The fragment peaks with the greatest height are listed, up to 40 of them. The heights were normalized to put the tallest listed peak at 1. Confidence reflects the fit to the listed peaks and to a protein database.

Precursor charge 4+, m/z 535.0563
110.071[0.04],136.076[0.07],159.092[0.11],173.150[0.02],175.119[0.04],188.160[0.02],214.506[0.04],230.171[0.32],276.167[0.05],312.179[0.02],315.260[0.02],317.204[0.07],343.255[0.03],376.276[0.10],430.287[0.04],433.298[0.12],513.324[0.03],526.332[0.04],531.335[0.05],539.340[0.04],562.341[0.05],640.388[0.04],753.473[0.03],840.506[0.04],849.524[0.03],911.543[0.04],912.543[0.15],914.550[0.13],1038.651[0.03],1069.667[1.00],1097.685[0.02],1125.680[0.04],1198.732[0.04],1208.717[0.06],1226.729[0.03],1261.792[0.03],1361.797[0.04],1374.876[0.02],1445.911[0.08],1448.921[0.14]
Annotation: 230.171 = whole tag, 433.298 = y2, 159.092 = imm W, 376.276 = y1, 136.076 = imm Y, 1208.717 = b7-H2O, 562.341 = y3, 1198.732 = a7, 1125.680 = b6, 110.071 = imm H, 1226.729 = b7, 343.255 = b1, 1038.651 = b5, 315.260 = a1, 1097.685 = a6
Rank 1: [TMT6plex]-IHK[TMT6plex]NSSTYWEGK[TMT6plex] (0.99)
Modified residues: a TMT 6/10/11-plex tag on the N-terminus, a TMT 6/10/11-plex tag on K3 and a TMT 6/10/11-plex tag on K12
Theoretical neutral mass: 2136.1936 Da
Precursor mass error: +1.2 ppm
Matched intensity: 33%
Cleavages seen: 7 of 11
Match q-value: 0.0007
Neutral mass: 2136.196 Da
Residues whose order the peaks leave open: H2-S5, Y8-W9

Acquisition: Species of origin: Homo sapiens. Experimental condition: strain: iPSC line with NKX2-1 GFP and SFTPC tdTomato reporters; material: iPSC-derived alveolar epithelial type 2 cells; genotype: doxycycline-inducible KRAS G12D in AAVS1; extract: whole proteome; tmt mix: doxycycline vs vehicle. Digest: trypsin. Instrument of acquisition: Q Exactive HF-X. Where isotope peaks gave a fragment's charge, it was converted to its singly charged m/z.